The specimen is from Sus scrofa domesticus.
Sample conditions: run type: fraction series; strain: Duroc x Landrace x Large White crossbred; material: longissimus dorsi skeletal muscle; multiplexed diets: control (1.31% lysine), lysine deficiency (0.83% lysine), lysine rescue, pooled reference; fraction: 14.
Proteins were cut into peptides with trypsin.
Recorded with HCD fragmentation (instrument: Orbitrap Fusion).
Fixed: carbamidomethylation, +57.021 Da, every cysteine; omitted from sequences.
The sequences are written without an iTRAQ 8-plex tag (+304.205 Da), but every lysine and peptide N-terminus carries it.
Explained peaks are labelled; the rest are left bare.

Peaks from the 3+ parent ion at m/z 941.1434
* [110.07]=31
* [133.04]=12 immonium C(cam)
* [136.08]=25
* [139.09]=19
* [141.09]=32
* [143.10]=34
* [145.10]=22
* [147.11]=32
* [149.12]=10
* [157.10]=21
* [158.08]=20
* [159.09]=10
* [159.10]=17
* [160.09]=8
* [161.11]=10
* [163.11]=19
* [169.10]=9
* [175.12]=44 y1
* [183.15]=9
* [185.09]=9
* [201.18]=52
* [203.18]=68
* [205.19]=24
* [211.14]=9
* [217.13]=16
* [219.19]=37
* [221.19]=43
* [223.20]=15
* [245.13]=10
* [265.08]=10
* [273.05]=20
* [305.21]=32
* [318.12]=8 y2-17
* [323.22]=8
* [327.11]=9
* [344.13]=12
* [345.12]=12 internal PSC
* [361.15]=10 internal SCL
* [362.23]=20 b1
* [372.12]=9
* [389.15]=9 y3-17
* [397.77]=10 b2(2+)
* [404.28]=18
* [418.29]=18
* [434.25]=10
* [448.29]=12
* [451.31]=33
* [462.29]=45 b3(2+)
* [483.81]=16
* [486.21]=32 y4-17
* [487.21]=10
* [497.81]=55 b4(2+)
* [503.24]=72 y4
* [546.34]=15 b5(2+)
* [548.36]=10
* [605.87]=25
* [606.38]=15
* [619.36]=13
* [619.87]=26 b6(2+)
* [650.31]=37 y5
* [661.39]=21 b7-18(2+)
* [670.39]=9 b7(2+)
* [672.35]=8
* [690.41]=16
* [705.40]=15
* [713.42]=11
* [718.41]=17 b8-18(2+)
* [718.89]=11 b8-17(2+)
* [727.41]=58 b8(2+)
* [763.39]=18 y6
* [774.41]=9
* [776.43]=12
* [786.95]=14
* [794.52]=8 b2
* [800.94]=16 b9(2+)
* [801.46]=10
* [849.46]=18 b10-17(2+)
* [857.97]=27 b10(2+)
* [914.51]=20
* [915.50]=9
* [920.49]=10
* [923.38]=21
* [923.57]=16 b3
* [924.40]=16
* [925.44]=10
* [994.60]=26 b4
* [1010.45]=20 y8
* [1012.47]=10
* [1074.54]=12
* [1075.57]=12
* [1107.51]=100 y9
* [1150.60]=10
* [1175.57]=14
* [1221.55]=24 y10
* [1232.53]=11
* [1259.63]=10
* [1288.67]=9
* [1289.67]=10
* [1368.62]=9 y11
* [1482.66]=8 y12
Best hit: GKEAPFTNFNPSCLFPACR - secure
Modifications: only the fixed ones
Elemental formula: C112[13C]14H193N33[15N]2O34S2
Calculated monoisotopic mass: 2820.4301 Da
Matched intensity: 41%
Bonds covered: 15 of 18
Observed mass: 2820.408 Da